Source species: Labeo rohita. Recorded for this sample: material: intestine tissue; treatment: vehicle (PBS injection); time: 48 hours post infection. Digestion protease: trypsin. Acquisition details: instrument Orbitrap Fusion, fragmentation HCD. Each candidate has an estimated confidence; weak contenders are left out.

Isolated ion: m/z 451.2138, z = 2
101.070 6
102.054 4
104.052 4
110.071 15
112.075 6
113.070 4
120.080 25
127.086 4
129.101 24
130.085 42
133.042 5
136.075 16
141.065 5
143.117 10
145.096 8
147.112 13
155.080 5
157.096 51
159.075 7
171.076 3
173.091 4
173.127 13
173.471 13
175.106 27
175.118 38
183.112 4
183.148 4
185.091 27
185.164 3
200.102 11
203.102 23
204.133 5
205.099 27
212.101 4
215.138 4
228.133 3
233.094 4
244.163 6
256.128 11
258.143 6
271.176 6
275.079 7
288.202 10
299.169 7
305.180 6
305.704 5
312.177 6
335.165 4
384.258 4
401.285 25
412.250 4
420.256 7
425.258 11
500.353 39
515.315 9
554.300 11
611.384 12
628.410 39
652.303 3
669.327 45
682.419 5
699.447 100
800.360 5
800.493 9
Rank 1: TMDELHR, 99%
Mods: none; Theoretical neutral mass: 900.4124 Da; Bonds covered: 6 of 6; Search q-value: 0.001; Order not shown by the fragments: none
Peak annotations: 102.054 imm E, 104.052 imm M, 110.071 imm H, 175.118 y1, 205.099 a2, 233.094 b2, 312.177 y2, 335.165 y5^2+, 425.258 y3, 554.300 y4, 652.303 y5-NH3, 669.327 y5, 800.360 y6